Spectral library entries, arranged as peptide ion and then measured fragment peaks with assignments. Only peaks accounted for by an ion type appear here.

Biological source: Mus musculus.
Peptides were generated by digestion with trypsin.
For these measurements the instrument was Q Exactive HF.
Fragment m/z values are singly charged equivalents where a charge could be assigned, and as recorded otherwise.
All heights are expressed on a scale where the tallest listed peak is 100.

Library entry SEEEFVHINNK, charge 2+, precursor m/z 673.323
<peaks>
• productMz 147.113, I 15, id y1
• productMz 189.087, I 69, id a2
• productMz 199.072, I 4, id b2-H2O
• productMz 217.082, I 80, id b2
• productMz 231.098, I 2, id int EE-CO
• productMz 241.082, I 4, id int EE-H2O
• productMz 244.130, I 4, id y2-NH3
• productMz 251.150, I 4, id int HI
• productMz 259.093, I 24, id int EE
• productMz 261.156, I 15, id y2
• productMz 277.119, I 3, id int EF
• productMz 328.114, I 6, id b3-H2O
• productMz 346.124, I 32, id b3
• productMz 350.218, I 5, id int VHI
• productMz 358.173, I 3, id y3-NH3
• productMz 375.199, I 47, id y3
• productMz 384.202, I 5, id int FVH
• productMz 406.161, I 4, id int EEF
• productMz 457.158, I 3, id b4-H2O
• productMz 471.255, I 4, id y4-NH3
• productMz 475.168, I 14, id b4
• productMz 488.284, I 26, id y4
• productMz 491.759, I 2, id y8-H2O++
• productMz 492.258, I 3, id y8-H2O++ isotope
• productMz 497.289, I 3, id int FVHI
• productMz 500.766, I 5, id y8++
• productMz 594.242, I 4, id a5
• productMz 608.316, I 3, id y5-NH3
• productMz 622.237, I 12, id b5
• productMz 625.342, I 86, id y5
• productMz 724.413, I 31, id y6
• productMz 858.365, I 11, id b7
• productMz 871.479, I 51, id y7
• productMz 971.448, I 7, id b8
• productMz 1000.518, I 20, id y8
• productMz 1129.565, I 58, id y9
• productMz 1345.636, I 100, id p
</peaks>
Match probability: 99%

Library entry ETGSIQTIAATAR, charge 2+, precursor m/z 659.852
<peaks>
• productMz 173.128, I 3, id int SI-CO
• productMz 175.119, I 7, id y1
• productMz 187.144, I 2, id int TI-CO
• productMz 197.128, I 2, id int TI-H2O
• productMz 201.123, I 2, id int SI
• productMz 203.102, I 6, id a2
• productMz 213.087, I 8, id b2-H2O
• productMz 215.139, I 7, id int TI
• productMz 231.097, I 6, id b2
• productMz 242.150, I 3, id int IQ
• productMz 246.156, I 5, id y2
• productMz 270.109, I 2, id b3-H2O
• productMz 288.119, I 2, id b3
• productMz 347.204, I 7, id y3
• productMz 357.140, I 29, id b4-H2O
• productMz 375.151, I 7, id b4
• productMz 418.241, I 11, id y4
• productMz 470.226, I 11, id b5-H2O
• productMz 488.235, I 2, id b5
• productMz 489.277, I 44, id y5
• productMz 602.362, I 33, id y6
• productMz 703.410, I 65, id y7
• productMz 813.458, I 15, id y8-H2O
• productMz 814.447, I 11, id y8-NH3
• productMz 831.468, I 100, id y8
• productMz 944.554, I 25, id y9
• productMz 1031.582, I 4, id y10
• productMz 1088.606, I 27, id y11
</peaks>
Match probability: 99%

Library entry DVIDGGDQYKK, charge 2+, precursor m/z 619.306
<peaks>
• productMz 147.113, I 5, id y1
• productMz 187.108, I 37, id a2
• productMz 201.124, I 9, id int ID-CO
• productMz 215.103, I 25, id b2
• productMz 229.119, I 2, id int ID
• productMz 345.104, I 3, id int DGGD
• productMz 398.204, I 2, id y7++
• productMz 455.716, I 2, id y8++
• productMz 546.255, I 2, id b10++
• productMz 566.333, I 6, id y4
• productMz 795.400, I 27, id y7
• productMz 892.420, I 3, id y8-H2O
• productMz 910.427, I 54, id y8
• productMz 1023.511, I 50, id y9
• productMz 1237.600, I 100, id p
</peaks>
Match probability: 99%

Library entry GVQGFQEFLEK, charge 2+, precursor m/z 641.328
<peaks>
• productMz 147.113, I 15, id y1
• productMz 157.097, I 23, id b2
• productMz 186.087, I 8, id int QG
• productMz 200.139, I 5, id int VQ-CO
• productMz 228.134, I 6, id int VQ
• productMz 243.134, I 3, id int LE
• productMz 258.108, I 7, id int QE
• productMz 258.144, I 12, id y2-H2O
• productMz 276.134, I 3, id int FQ
• productMz 276.155, I 20, id y2
• productMz 277.118, I 4, id int EF
• productMz 285.155, I 13, id b3
• productMz 333.155, I 11, id int QGF
• productMz 342.177, I 5, id b4
• productMz 388.203, I 2, id y6-H2O++
• productMz 389.239, I 18, id y3
• productMz 405.176, I 4, id int FQE
• productMz 462.199, I 3, id int GFQE
• productMz 462.229, I 4, id y7-NH3++
• productMz 536.307, I 34, id y4
• productMz 665.350, I 36, id y5
• productMz 775.397, I 4, id y6-H2O
• productMz 776.379, I 16, id y6-NH3
• productMz 793.411, I 26, id y6
• productMz 940.481, I 23, id y7
• productMz 997.498, I 100, id y8
• productMz 1107.545, I 94, id y9-H2O
• productMz 1108.532, I 30, id y9-NH3
• productMz 1125.558, I 20, id y9
</peaks>
Match probability: 99%